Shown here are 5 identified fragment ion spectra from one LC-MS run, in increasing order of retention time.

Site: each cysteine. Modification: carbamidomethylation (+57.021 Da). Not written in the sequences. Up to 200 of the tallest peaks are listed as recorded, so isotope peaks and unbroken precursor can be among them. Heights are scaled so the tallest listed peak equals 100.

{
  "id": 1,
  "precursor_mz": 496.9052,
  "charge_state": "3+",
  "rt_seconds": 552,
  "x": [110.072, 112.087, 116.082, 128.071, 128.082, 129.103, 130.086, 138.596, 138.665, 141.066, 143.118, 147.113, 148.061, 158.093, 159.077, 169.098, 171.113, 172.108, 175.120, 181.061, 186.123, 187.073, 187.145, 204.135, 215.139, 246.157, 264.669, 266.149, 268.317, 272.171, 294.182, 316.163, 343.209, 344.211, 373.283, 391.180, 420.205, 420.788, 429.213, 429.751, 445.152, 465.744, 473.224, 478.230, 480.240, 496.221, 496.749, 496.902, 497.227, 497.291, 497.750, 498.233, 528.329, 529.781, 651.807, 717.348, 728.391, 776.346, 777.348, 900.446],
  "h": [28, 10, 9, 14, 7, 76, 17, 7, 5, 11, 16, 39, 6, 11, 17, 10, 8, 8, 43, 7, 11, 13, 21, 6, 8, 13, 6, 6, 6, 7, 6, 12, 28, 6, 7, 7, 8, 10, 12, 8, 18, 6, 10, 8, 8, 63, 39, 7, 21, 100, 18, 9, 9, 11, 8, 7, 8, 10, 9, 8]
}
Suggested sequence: ADEDKSDAEGKPAR
Confidence: 0.99
Annotation: 175.120 -> y1, 343.209 -> y3, 159.077 -> a2, 187.073 -> b2, 246.157 -> y2, 158.093 -> y1-NH3, 529.781 -> y10(2+), 473.224 -> y13(3+), 112.087 -> immonium R-NH3, 528.329 -> y5, 651.807 -> y12(2+), 172.108 -> y3(2+), 728.391 -> y7, 496.902 -> parent(3+), 465.744 -> y9(2+), 264.669 -> y5(2+), 344.211 -> y3 isotope

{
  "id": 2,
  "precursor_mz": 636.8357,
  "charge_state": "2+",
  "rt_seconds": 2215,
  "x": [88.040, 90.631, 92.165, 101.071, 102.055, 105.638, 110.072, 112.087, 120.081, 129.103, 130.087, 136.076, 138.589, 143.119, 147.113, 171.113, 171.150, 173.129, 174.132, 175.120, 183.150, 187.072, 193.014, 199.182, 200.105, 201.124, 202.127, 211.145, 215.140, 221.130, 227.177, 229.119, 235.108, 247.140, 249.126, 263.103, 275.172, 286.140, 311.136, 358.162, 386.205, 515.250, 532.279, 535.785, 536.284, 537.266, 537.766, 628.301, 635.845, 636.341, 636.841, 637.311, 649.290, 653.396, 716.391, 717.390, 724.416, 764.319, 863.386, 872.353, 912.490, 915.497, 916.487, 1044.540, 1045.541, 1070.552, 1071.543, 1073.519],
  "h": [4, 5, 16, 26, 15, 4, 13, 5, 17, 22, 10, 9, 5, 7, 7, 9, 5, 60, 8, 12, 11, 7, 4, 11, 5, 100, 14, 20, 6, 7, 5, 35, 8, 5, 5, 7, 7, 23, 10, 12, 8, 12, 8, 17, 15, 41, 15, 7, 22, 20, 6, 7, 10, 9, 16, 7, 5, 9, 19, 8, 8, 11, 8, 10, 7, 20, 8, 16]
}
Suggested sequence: DIEAQALQEQK
Confidence: 0.90
Annotation: 201.124 -> a2, 229.119 -> b2, 101.071 -> immonium Q, 129.103 -> y1-H2O, 716.391 -> y6, 102.055 -> immonium E, 202.127 -> a2 isotope, 358.162 -> b3, 515.250 -> y4-NH3, 915.497 -> y8, 1044.540 -> y9, 130.087 -> y1-NH3, 532.279 -> y4, 386.205 -> y3-H2O, 717.390 -> y6 isotope, 275.172 -> y2, 628.301 -> b6, 147.113 -> y1, 1045.541 -> y9 isotope, 88.040 -> a1

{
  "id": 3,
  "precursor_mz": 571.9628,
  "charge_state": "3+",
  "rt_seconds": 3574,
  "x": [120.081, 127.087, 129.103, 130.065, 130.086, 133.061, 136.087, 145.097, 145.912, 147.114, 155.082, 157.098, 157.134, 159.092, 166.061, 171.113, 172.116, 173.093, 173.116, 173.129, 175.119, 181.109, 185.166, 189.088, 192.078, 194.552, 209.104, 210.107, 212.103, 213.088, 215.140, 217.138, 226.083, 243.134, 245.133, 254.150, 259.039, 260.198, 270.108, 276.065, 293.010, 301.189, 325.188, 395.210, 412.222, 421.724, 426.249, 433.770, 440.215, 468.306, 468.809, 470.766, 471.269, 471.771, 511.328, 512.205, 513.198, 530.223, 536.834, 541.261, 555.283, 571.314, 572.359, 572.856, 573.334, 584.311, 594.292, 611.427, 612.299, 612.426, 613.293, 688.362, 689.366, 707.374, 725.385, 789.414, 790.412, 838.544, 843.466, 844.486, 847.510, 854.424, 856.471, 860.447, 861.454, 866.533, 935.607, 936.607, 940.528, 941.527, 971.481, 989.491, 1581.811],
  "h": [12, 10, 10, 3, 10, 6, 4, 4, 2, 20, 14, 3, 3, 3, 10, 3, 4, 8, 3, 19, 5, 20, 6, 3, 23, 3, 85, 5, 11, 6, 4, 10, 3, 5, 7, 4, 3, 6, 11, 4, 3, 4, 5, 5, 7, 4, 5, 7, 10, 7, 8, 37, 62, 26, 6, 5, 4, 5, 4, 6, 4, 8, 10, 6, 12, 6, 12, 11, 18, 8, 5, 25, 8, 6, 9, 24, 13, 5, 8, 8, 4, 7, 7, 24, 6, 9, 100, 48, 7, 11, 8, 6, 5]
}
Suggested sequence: GPDGLTALEATDNQAIK
Confidence: 0.99
Annotation: 688.362 -> y6, 860.447 -> y8, 789.414 -> y7, 147.114 -> y1, 612.299 -> b7, 155.082 -> b2, 790.412 -> y7 isotope, 594.292 -> b7-H2O, 270.108 -> b3, 127.087 -> a2, 130.086 -> y1-NH3, 440.215 -> b5, 129.103 -> y1-H2O, 725.385 -> b8, 689.366 -> y6 isotope, 971.481 -> y9-H2O, 854.424 -> b9, 412.222 -> a5, 989.491 -> y9, 707.374 -> b8-H2O, 260.198 -> y2, 861.454 -> y8 isotope, 541.261 -> b6, 395.210 -> y7(2+), 421.724 -> y8-H2O(2+)

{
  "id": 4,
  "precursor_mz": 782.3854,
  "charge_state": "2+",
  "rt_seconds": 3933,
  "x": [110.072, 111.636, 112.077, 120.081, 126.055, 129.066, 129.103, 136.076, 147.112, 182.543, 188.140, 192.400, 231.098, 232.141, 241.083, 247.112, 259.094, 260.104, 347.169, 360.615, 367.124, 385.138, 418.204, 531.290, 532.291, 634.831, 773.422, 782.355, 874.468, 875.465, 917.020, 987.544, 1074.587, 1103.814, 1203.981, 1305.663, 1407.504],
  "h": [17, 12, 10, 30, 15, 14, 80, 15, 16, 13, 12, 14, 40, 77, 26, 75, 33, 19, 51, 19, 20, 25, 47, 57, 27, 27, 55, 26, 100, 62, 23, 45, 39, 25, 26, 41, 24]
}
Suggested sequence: EESGSSLTEILADGR
Confidence: 0.99
Annotation: 874.468 -> y8, 232.141 -> y2, 875.465 -> y8 isotope, 531.290 -> y5, 773.422 -> y7, 347.169 -> y3, 418.204 -> y4, 987.544 -> y9, 1305.663 -> y13, 231.098 -> a2, 1074.587 -> y10, 259.094 -> b2, 532.291 -> y5 isotope, 241.083 -> b2-H2O, 385.138 -> b4-H2O

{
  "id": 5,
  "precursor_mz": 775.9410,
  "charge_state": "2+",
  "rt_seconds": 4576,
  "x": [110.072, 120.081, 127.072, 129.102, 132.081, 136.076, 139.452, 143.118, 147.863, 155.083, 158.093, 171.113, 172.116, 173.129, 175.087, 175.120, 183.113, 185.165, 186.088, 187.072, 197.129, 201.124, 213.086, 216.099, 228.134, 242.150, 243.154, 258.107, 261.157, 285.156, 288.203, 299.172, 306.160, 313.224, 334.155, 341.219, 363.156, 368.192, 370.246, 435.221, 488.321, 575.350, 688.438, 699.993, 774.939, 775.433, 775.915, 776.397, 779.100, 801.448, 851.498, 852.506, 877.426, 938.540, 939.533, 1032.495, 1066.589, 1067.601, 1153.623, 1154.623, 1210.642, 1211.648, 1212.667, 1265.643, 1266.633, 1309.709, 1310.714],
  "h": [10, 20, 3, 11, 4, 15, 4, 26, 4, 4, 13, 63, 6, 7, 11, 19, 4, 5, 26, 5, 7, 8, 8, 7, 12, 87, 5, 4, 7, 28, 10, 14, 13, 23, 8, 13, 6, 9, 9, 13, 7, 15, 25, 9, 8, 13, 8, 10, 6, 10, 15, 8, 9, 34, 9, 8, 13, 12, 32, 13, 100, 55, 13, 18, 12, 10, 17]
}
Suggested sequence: VAAVGSQSYLSSILR
Confidence: 0.99
Annotation: 1210.642 -> y11, 242.150 -> b3, 171.113 -> b2, 1211.648 -> y11 isotope, 938.540 -> y8, 1153.623 -> y10, 143.118 -> a2, 688.438 -> y6, 313.224 -> a4, 175.120 -> y1, 1310.714 -> y12 isotope, 851.498 -> y7, 136.076 -> immonium Y, 575.350 -> y5, 299.172 -> AAVG internal, 1154.623 -> y10 isotope, 1066.589 -> y9, 158.093 -> y1-NH3, 341.219 -> b4, 1067.601 -> y9 isotope, 228.134 -> AVG internal, 1309.709 -> y12, 288.203 -> y2, 852.506 -> y7 isotope, 201.124 -> LS internal, 488.321 -> y4, 173.129 -> LS-CO internal, 216.099 -> SQ internal, 172.116 -> b2 isotope, 243.154 -> b3 isotope, 183.113 -> LS-H2O internal

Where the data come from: Material from Mus musculus was analysed. The study tests a simple gas-curtain device (NanoBlow) that keeps contaminant ions out of the mass spectrometer inlet during nanoLC-MS. A mouse brain tryptic digest was injected repeatedly at two peptide loads to follow contaminant build-up and peptide identifications over many injections. Whole mouse brain lysed in SDC, reduced/alkylated, trypsin digested, HLB-SPE cleanup; Easy-nLC 1000 with 7 cm C18-AQ column, 12 or 120 min gradients, Q Exactive positive mode, top-15 DDA HCD. Sample conditions: material: brain tryptic digest; dose: 100 ng peptide injected. The peptides result from digestion with trypsin. Tandem mass spectra were obtained on Q Exactive by means of HCD fragmentation.